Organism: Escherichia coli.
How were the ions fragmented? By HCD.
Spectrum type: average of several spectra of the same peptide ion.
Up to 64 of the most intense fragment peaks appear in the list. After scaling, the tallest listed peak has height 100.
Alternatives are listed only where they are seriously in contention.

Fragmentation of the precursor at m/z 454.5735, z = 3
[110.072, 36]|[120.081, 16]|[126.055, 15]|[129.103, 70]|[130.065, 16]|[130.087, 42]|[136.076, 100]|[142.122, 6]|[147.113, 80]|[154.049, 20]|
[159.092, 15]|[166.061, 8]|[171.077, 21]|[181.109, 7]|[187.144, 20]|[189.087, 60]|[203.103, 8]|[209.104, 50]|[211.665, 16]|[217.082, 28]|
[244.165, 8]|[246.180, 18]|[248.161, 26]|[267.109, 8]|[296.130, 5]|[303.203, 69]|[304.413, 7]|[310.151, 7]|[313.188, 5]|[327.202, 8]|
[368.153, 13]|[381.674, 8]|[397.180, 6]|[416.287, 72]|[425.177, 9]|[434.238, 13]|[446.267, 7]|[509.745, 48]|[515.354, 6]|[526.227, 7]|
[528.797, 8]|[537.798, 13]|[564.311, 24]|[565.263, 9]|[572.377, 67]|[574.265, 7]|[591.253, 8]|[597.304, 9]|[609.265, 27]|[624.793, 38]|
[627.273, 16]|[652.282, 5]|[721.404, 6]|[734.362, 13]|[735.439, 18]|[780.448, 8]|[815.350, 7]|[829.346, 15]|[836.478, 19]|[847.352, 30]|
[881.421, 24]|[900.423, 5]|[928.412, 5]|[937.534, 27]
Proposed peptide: SEAHTTYGVIGVK
Posterior probability: 99%
Alternative assignments: -
Mods: none | Molecular formula: C60H96N16O20 | Theoretical neutral mass: 1360.6987 Da | Residues whose order the peaks leave open: S1-E2
What each peak is:
* 110.07 = H immonium
* 129.10 = y1-H2O
* 130.09 = y1-NH3
* 136.08 = Y immonium
* 147.11 = y1
* 181.11 = internal AH-CO
* 189.09 = a2
* 203.10 = internal TT
* 209.10 = internal AH
* 217.08 = b2
* 246.18 = y2
* 303.20 = y3
* 310.15 = internal AHT
* 327.20 = internal GVIG
* 397.18 = a4
* 416.29 = y4
* 425.18 = b4
* 515.35 = y5
* 526.23 = b5
* 528.80 = y10-H2O 2+
* 537.80 = y10 2+
* 564.31 = y11-H2O 2+
* 572.38 = y6
* 609.27 = b6-H2O
* 627.27 = b6
* 735.44 = y7
* 829.35 = b8-H2O
* 836.48 = y8
* 847.35 = b8
* 928.41 = b9-H2O
* 937.53 = y9